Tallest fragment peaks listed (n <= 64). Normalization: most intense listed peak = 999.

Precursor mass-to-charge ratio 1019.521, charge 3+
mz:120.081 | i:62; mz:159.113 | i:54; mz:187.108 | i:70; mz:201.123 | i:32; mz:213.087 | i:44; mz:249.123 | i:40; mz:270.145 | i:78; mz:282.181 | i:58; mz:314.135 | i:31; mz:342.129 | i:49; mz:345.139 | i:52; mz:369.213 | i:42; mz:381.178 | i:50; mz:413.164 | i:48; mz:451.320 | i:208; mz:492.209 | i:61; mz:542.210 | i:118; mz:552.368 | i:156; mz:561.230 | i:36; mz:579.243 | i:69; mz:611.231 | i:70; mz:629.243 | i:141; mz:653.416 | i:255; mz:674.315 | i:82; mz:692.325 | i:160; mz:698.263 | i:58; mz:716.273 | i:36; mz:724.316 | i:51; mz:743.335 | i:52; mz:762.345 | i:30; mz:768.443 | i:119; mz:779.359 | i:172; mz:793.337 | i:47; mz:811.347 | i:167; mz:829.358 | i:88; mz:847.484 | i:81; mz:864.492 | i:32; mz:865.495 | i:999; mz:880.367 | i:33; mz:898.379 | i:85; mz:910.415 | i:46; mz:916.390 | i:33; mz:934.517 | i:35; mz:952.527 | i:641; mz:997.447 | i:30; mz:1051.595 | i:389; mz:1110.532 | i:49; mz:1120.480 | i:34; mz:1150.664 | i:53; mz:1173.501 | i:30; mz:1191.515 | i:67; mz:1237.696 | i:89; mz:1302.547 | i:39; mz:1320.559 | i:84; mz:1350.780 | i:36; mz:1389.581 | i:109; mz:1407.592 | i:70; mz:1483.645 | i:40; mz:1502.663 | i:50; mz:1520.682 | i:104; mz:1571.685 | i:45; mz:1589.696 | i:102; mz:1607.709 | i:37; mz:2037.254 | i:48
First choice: FTDQSLSPEDAESLSVLSVVSPDTTK[TMTpro]
Probability: 0.99
Not ruled out: none close
Modified residues: a TMTpro tag on K26; Formula: C126[13C]7H215N29[15N]2O50; Explained intensity: 80%; Bond coverage: 21 of 25; Observed mass: 3055.541 Da
Assigned peaks:
mz:120.081 | i:62 | annotation:F immonium; mz:159.113 | i:54 | annotation:int SV-CO; mz:187.108 | i:70 | annotation:int SV; mz:201.123 | i:32 | annotation:int SL; mz:213.087 | i:44 | annotation:int PD; mz:249.123 | i:40 | annotation:b2; mz:270.145 | i:78 | annotation:?; mz:282.181 | i:58 | annotation:?; mz:314.135 | i:31 | annotation:int SPE; mz:342.129 | i:49 | annotation:int PED; mz:345.139 | i:52 | annotation:int TDQ; mz:369.213 | i:42 | annotation:?; mz:381.178 | i:50 | annotation:?; mz:413.164 | i:48 | annotation:int PEDA; mz:451.320 | i:208 | annotation:y1; mz:492.209 | i:61 | annotation:b4; mz:542.210 | i:118 | annotation:int PEDAE; mz:552.368 | i:156 | annotation:y2; mz:561.230 | i:36 | annotation:b5-H2O; mz:579.243 | i:69 | annotation:b5; mz:611.231 | i:70 | annotation:?; mz:629.243 | i:141 | annotation:int PEDAES; mz:653.416 | i:255 | annotation:y3; mz:674.315 | i:82 | annotation:b6-H2O; mz:692.325 | i:160 | annotation:b6; mz:698.263 | i:58 | annotation:?; mz:716.273 | i:36 | annotation:?; mz:724.316 | i:51 | annotation:?; mz:743.335 | i:52 | annotation:?; mz:762.345 | i:30 | annotation:?; mz:768.443 | i:119 | annotation:y4; mz:779.359 | i:172 | annotation:b7; mz:793.337 | i:47 | annotation:?; mz:811.347 | i:167 | annotation:?; mz:829.358 | i:88 | annotation:?; mz:847.484 | i:81 | annotation:y5-H2O; mz:864.492 | i:32 | annotation:?; mz:865.495 | i:999 | annotation:y5; mz:880.367 | i:33 | annotation:?; mz:898.379 | i:85 | annotation:?; mz:910.415 | i:46 | annotation:?; mz:916.390 | i:33 | annotation:?; mz:934.517 | i:35 | annotation:y6-H2O; mz:952.527 | i:641 | annotation:y6; mz:997.447 | i:30 | annotation:?; mz:1051.595 | i:389 | annotation:y7; mz:1110.532 | i:49 | annotation:?; mz:1120.480 | i:34 | annotation:b10; mz:1150.664 | i:53 | annotation:y8; mz:1173.501 | i:30 | annotation:b11-H2O; mz:1191.515 | i:67 | annotation:b11; mz:1237.696 | i:89 | annotation:y9; mz:1302.547 | i:39 | annotation:b12-H2O; mz:1320.559 | i:84 | annotation:b12; mz:1350.780 | i:36 | annotation:y10; mz:1389.581 | i:109 | annotation:b13-H2O; mz:1407.592 | i:70 | annotation:b13; mz:1483.645 | i:40 | annotation:?; mz:1502.663 | i:50 | annotation:b14-H2O; mz:1520.682 | i:104 | annotation:b14; mz:1571.685 | i:45 | annotation:?; mz:1589.696 | i:102 | annotation:b15-H2O; mz:1607.709 | i:37 | annotation:b15; mz:2037.254 | i:48 | annotation:?

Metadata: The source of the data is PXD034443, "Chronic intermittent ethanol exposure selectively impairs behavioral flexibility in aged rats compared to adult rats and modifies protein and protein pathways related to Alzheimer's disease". The specimen is from Rattus norvegicus. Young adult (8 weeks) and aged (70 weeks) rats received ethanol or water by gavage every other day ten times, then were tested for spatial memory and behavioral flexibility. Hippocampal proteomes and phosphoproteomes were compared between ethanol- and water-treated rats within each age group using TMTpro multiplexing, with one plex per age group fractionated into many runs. The sample: material: hippocampus; time: young adult (8 weeks old at start); tmt mix: ethanol gavage and water gavage rats; fraction: 16. Protease: trypsin. Analysis was carried out on Q Exactive HF.